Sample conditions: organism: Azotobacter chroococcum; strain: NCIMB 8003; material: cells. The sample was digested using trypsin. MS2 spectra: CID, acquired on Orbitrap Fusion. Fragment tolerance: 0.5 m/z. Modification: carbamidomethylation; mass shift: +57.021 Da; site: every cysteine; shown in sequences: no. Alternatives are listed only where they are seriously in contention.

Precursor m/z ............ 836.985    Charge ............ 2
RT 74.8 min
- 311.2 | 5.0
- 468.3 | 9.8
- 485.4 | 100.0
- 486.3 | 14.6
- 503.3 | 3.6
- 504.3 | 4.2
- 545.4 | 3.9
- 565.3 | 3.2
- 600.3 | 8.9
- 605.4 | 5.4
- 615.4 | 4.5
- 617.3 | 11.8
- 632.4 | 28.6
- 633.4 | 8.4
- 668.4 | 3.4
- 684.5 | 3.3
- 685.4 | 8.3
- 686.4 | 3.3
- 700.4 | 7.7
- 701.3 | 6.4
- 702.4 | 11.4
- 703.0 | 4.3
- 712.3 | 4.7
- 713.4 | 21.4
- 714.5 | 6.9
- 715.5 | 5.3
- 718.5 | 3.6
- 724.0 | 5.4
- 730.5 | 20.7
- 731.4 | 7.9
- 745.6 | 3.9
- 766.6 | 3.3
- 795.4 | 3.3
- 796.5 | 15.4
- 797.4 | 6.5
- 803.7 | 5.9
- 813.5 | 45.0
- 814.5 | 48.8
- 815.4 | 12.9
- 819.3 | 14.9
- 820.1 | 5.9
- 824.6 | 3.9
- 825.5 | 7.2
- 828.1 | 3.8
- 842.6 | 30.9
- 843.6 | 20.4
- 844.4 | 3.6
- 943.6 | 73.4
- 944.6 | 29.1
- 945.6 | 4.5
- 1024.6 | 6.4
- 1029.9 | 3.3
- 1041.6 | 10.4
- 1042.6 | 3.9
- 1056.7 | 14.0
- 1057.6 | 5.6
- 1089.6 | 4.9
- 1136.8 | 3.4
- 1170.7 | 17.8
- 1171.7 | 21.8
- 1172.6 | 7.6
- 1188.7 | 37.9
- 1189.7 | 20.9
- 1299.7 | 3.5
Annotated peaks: 468.3 (y4-NH3); 485.4 (y4); 486.3 (y4 13C); 503.3 (b4); 600.3 (b5-NH3); 615.4 (y5-NH3); 617.3 (b5); 632.4 (y5); 633.4 (y5 13C); 702.4 (a6); 713.4 (b6-NH3); 714.5 (b6-NH3 13C); 724.0 (y12++); 730.5 (b6); 731.4 (b6 13C); 745.6 (y6); 813.5 (b7-H2O); 814.5 (b7-NH3); 815.4 (b7-NH3 13C); 825.5 (y7-NH3); 828.1 (p-H2O++); 842.6 (y7); 843.6 (y7 13C); 943.6 (y8); 944.6 (y8 13C); 1024.6 (b9-NH3); 1041.6 (b9); 1042.6 (b9 13C); 1056.7 (y9); 1057.6 (y9 13C); 1170.7 (y10); 1171.7 (b10-NH3); 1172.6 (b10-NH3 13C); 1188.7 (b10); 1189.7 (b10 13C); 1299.7 (y11)
Peptide candidates:
  ILFENLTPLFPNVR (99%)
Modifications: none
Formula: C80H125N19O20
Theoretical neutral mass: 1671.9348 Da
Intensity explained: 82%
Cleavages seen: 9 of 13
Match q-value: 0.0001
Measured neutral mass: 1671.955 Da